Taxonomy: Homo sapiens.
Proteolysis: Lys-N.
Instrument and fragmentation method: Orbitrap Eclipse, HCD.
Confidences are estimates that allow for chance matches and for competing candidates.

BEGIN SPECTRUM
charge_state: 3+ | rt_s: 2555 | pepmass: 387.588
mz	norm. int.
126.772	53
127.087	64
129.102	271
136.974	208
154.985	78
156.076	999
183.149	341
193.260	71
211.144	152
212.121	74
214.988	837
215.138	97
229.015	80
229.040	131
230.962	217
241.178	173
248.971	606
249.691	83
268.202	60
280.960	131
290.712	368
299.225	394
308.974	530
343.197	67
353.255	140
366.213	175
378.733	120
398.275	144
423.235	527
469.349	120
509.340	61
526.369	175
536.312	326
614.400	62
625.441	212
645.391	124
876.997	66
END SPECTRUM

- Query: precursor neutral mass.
  Applying (m/z − 1.00728) × 3 yields 1159.742 Da.

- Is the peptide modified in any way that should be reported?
  No, there is none to report.

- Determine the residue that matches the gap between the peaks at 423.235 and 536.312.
  Peak-to-peak difference 113.077; matches leucine or isoleucine (L/I), residue mass 113.084.

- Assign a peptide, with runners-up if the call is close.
  KVKGLVLGPIH, 99%

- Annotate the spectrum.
    156.076 y1
  211.144 b2-NH3
  212.121 y4²⁺
  366.213 y3
  398.275 b8²⁺
  423.235 y4
  509.340 b5-NH3
  526.369 b5
  536.312 y5
  625.441 b6

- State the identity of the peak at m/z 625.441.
  The signal at m/z 625.441 is annotated b6: the first 6 residues (KVKGLV), charge 1+.

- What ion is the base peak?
  The signal at m/z 156.076 corresponds to y1, namely the last residue (H), charge 1+.

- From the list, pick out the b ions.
  b5, b6 and b8.

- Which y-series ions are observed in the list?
  y1, y3, y4 and y5.